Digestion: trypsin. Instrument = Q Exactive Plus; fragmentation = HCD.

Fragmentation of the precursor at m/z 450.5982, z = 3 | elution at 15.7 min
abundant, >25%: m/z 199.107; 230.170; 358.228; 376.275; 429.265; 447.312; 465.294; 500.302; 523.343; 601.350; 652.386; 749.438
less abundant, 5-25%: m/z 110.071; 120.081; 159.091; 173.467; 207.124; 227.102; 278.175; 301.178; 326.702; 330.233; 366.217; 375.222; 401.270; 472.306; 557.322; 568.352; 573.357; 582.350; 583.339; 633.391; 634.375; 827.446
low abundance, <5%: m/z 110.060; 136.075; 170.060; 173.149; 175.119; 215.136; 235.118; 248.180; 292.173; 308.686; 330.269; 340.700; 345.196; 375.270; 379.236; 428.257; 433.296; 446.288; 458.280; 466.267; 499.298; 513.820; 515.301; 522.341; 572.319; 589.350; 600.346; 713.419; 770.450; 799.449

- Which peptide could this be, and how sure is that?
  [TMT6plex]-QAATPEFK[TMT6plex]
Confidence: 99%

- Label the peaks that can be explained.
  376.275 = y1, 523.343 = y2, 652.386 = y3, 749.438 = y4, 375.222 = y4 2+, 358.228 = b1, 429.265 = b2, 500.302 = b3, 601.350 = b4, 827.446 = b6, 634.375 = y3-H2O, 366.217 = y4-H2O 2+, 583.339 = b4-H2O, 330.233 = a1, 401.270 = a2, 472.306 = a3, 573.357 = a4, 799.449 = a6, 199.107 = internal TP, 227.102 = internal PE, 120.081 = immonium F, 230.170 = intact tag
Probable second peptide in the scan: [TMT6plex]-DLGGK[TMT6plex]PHWAK[TMT6plex] [z=4] - 447.312 = y2, 458.280 = b2, 515.301 = b3, 572.319 = b4, 633.391 = y3, 770.450 = y4